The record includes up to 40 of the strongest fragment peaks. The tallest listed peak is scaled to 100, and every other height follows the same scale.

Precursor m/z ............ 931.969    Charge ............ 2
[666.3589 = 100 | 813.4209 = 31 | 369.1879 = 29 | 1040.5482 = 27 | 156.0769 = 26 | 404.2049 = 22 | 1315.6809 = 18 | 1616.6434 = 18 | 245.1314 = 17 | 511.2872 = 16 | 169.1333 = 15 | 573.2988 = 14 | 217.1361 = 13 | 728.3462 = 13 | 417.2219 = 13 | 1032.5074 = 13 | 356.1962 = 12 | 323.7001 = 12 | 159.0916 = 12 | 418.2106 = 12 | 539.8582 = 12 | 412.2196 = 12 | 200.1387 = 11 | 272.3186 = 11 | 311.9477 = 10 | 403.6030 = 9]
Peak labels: 156.0769 y1 +H; 369.1879 y3 +NV; 666.3589 y6 +PSI; 813.4209 y7 +F; 1040.5482 y9 +NL; 1315.6809 y11 +FQ; 245.1314 b2 +LM; 417.2219 b4 +AT; 1032.5074 b9-H2O; 217.1361 a2; 412.2196 internal PSIN; 511.2872 internal PSINV
Best candidate: LMATMFQNLFPSINVH
P(correct): 99%
Molecular formula: C85H131N21O22S2
Backbone bonds with an ion: 8 of 15
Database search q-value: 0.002
From protein: Suppressor of SWI4 1 homolog (Ppan, Q91YU8)
Species: Mus musculus
Peptide ends: one end was not made by the enzyme

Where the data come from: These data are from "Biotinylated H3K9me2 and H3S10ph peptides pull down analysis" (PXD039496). The sample was prepared from Mus musculus. Mouse spermatogonial stem cells were differentiated in vitro for 48 h by co-culture with testicular somatic cells, and lysates were used for pull-down with biotinylated histone H3 peptides. Unmodified H3, H3K9me2 and H3S10ph peptide baits (three replicates each) were compared to identify modification-specific binding proteins. Protein digestion was performed with trypsin. The mass spectrometer used for acquisition was Orbitrap Fusion Lumos. Fragments with a clear isotope pattern were recalculated as singly charged ions.